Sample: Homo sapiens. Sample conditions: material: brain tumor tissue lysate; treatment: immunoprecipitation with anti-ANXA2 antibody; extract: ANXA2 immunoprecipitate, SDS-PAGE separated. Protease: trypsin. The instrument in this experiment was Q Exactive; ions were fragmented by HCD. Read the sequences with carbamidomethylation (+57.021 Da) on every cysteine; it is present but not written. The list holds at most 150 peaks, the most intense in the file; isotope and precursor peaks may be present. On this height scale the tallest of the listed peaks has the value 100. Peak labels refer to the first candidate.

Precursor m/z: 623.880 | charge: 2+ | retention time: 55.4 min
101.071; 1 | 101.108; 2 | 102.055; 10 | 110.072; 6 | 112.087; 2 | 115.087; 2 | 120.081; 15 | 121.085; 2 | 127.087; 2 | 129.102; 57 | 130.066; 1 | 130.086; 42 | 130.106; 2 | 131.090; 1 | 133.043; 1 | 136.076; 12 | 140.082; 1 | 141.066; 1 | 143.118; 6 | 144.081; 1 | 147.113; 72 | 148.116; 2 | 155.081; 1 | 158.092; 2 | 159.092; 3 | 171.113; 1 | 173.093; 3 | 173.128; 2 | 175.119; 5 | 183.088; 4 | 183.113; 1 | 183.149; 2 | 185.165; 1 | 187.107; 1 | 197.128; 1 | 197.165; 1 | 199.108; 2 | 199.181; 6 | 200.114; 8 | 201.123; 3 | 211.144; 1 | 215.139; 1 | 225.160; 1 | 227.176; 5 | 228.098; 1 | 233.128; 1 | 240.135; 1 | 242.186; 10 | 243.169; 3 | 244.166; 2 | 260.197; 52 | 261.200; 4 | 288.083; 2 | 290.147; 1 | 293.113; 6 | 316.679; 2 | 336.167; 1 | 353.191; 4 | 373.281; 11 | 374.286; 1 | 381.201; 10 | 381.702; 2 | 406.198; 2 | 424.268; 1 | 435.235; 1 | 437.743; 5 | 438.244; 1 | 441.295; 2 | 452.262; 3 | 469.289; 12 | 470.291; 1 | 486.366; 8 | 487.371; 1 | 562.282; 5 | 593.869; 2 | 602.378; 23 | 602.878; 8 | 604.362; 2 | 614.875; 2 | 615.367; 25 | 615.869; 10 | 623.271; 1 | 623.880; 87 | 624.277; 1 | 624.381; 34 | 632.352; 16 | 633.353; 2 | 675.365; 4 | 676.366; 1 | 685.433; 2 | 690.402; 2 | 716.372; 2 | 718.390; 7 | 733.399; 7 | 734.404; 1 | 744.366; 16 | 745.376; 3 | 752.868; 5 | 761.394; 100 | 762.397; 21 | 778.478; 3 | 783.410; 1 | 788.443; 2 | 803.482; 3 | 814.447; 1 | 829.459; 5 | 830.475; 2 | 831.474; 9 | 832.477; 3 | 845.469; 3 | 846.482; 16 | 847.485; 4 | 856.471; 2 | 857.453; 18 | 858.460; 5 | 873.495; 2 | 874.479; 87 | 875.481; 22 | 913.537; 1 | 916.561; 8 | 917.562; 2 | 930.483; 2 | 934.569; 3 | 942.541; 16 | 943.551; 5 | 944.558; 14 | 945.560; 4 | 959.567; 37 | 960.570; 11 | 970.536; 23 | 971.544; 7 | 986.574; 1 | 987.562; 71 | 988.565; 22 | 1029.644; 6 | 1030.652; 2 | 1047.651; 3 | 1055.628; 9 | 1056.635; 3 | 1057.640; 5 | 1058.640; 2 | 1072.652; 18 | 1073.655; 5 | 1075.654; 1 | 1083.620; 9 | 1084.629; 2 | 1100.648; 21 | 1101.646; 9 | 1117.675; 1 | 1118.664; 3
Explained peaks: 147.113 [y1], 260.197 [y2], 373.281 [y3], 486.366 [y4], 778.478 [y6], 934.569 [y8], 1047.651 [y9], 200.114 [b1], 469.289 [b4], 632.352 [b5], 316.679 [b5(2+)], 761.394 [b6], 381.201 [b6(2+)], 874.479 [b7], 437.743 [b7(2+)], 987.562 [b8], 1100.648 [b9], 129.102 [y1-18], 130.086 [y1-17], 242.186 [y2-18], 243.169 [y2-17], 1029.644 [y9-18], 353.191 [b3-17], 452.262 [b4-17], 744.366 [b6-17], 856.471 [b7-18], 857.453 [b7-17], 970.536 [b8-17], 1083.620 [b9-17], 441.295 [a4], 733.399 [a6], 846.482 [a7], 959.567 [a8], 1072.652 [a9], 614.875 [parent-18(2+)], 615.367 [parent-17(2+)], 623.880 [parent(2+)], 143.118 [internal LG-28], 171.113 [internal LG], 199.181 [internal LL-28], 227.176 [internal LL], 293.113 [internal YE], 406.198 [internal YEL], 101.108 [Imm-K], 102.055 [Imm-E], 112.087 [Imm-R-17], 136.076 [Imm-Y], 130.106 [y1-18 M+1], 131.090 [y1-17 M+1], 148.116 [y1 M+1], 261.200 [y2 M+1], 374.286 [y3 M+1], 381.702 [b6(2+) M+1], 438.244 [b7(2+) M+1], 470.291 [b4 M+1], 487.371 [y4 M+1], 615.869 [parent-17(2+) M+1], 624.381 [parent(2+) M+1], 633.353 [b5 M+1], 734.404 [a6 M+1], 745.376 [b6-17 M+1], 762.397 [b6 M+1], 847.485 [a7 M+1], 858.460 [b7-17 M+1], 875.481 [b7 M+1], 960.570 [a8 M+1], 971.544 [b8-17 M+1], 988.565 [b8 M+1], 1030.652 [y9-18 M+1], 1073.655 [a9 M+1], 1084.629 [b9-17 M+1], 1101.646 [b9 M+1]
Peptide: (carb)-RLGVYELLLK
Match confidence: highly likely, 85%
Not ruled out: something unlisted [less likely, 15%]
Mods: carbamylation on the N-terminus
Chemical formula: C58H99N15O15
Calculated monoisotopic mass: 1245.7445 Da
Share of listed intensity explained: 81%
Cleavages seen: 8 of 9
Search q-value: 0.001
Protein's organism: Homo sapiens
Precursor neutral mass: 1245.745 Da
Order not fixed by the main ion series: G3-V4